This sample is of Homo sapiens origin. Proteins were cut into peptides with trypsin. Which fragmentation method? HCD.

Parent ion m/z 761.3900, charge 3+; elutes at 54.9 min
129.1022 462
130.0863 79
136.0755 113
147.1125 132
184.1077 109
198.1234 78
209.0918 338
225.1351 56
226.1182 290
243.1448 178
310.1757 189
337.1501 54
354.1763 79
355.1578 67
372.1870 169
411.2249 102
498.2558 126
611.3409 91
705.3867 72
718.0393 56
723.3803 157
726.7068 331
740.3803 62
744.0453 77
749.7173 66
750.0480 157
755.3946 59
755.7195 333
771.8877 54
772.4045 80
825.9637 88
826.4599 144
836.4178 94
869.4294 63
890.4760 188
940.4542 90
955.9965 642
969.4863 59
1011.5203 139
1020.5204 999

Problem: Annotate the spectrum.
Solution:
147.1125	y1
310.1757	y2
411.2249	y3
498.2558	y4
611.3409	y5
740.3803	y6
869.4294	y7
940.4542	y8
705.3867	y12++
825.9637	y14++
890.4760	y15++
955.9965	y16++
1020.5204	y17++
723.3803	y18+++
243.1448	b2
372.1870	b3
771.8877	b13++
836.4178	b14++
129.1022	y1-H2O
130.0863	y1-NH3
225.1351	b2-H2O
226.1182	b2-NH3
354.1763	b3-H2O
355.1578	b3-NH3
755.3946	precursor-H2O+++
755.7195	precursor-NH3+++
136.0755	immonium Y
826.4599	y14++ iso1

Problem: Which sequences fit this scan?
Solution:
  NKEMEQLRLSLAEELSTYK	99%